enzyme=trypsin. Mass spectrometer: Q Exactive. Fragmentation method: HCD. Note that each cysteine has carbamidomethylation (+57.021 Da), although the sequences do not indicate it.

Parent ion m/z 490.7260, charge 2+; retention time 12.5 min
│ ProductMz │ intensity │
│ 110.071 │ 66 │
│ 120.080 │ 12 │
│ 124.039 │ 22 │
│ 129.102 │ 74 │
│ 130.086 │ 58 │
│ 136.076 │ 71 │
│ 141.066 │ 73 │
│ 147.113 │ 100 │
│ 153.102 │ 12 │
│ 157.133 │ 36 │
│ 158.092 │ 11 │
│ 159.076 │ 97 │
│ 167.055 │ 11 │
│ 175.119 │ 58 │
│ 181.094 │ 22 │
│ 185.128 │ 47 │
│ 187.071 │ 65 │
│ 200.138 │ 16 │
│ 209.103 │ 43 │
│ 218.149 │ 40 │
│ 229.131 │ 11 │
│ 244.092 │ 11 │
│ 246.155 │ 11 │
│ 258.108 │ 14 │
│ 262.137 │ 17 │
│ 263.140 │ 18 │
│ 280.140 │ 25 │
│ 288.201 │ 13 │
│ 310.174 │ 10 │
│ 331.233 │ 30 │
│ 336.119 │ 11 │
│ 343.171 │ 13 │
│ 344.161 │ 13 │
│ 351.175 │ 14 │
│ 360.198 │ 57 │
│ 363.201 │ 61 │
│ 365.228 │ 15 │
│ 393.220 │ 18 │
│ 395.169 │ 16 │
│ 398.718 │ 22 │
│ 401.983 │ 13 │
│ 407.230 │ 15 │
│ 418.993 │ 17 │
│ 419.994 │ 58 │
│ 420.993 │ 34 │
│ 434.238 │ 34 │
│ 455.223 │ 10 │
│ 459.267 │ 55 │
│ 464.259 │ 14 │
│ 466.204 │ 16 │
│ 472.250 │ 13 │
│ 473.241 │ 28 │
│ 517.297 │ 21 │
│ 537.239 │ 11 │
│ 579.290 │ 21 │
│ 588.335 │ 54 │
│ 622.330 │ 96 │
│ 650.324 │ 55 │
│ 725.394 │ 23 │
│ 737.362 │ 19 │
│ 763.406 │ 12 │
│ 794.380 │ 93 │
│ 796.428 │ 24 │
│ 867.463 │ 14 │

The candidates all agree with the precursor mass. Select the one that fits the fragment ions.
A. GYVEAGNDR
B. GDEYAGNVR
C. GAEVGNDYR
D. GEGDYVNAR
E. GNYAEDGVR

D, peptide GEGDYVNAR. b and y ions matched: 1 for A, 1 for B, 2 for C, 9 for D and 1 for E.

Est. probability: 99%
Peak labels: Y immonium (136.076); y1-NH3 (158.092); a2 (159.076); y1 (175.119); b2 (187.071); y2-NH3 (229.131); b3 (244.092); y2 (246.155); GDY internal (336.119); y3-NH3 (343.171); y3 (360.198); y4 (459.267); y5 (622.330); y6 (737.362); y7 (794.380)